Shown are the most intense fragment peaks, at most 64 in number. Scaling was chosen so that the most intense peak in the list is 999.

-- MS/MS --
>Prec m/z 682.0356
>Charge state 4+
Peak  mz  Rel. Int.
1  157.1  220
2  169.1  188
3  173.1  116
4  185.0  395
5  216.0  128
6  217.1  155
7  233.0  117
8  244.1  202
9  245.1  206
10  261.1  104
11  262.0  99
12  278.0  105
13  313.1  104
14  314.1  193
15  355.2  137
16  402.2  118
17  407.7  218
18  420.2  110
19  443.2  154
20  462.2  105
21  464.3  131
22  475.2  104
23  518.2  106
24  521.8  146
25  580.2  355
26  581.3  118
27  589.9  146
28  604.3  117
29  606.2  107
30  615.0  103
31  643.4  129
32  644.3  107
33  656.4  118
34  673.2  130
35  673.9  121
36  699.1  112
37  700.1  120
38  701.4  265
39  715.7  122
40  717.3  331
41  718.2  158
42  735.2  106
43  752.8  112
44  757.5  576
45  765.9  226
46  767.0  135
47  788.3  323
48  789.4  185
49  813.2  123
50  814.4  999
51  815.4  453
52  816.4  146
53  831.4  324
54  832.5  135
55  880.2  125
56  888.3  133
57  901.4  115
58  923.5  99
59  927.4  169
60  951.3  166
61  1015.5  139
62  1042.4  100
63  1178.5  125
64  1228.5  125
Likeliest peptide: NETEDQYALMEDEDDLPHHEER[Label:13C(6)15N(4)] (0.99)
Chemical formula: C105[13C]6H163N27[15N]4O47S; Monoisotopic mass: 2724.1121 Da; Precursor error: +0.4 ppm; Bonds covered: 13 of 21; Source protein: Phosphatidylinositol 3-kinase regulatory subunit beta (PIK3R2, O00459); Position in protein: 599-620
Peak annotations: 185.0 = y1, 216.0 = a2, 244.1 = b2, 314.1 = y2, 407.7 = y6++, 443.2 = y3, 464.3 = y7++, 521.8 = y8++, 580.2 = y4, 581.3 = y4 iso1, 701.4 = y11++, 717.3 = y5 or b6, 765.9 = y12++, 814.4 = y6, 815.4 = y6 iso1, 831.4 = y13++, 880.2 = b7, 888.3 = y14++, 923.5 = y15++, 927.4 = y7, 951.3 = b8, 1042.4 = y8

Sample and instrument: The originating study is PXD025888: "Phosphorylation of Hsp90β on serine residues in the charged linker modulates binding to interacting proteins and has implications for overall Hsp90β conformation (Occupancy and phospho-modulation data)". Derived from Homo sapiens. MS used: Orbitrap Fusion. Expect fragment mass errors of up to 0.5 m/z.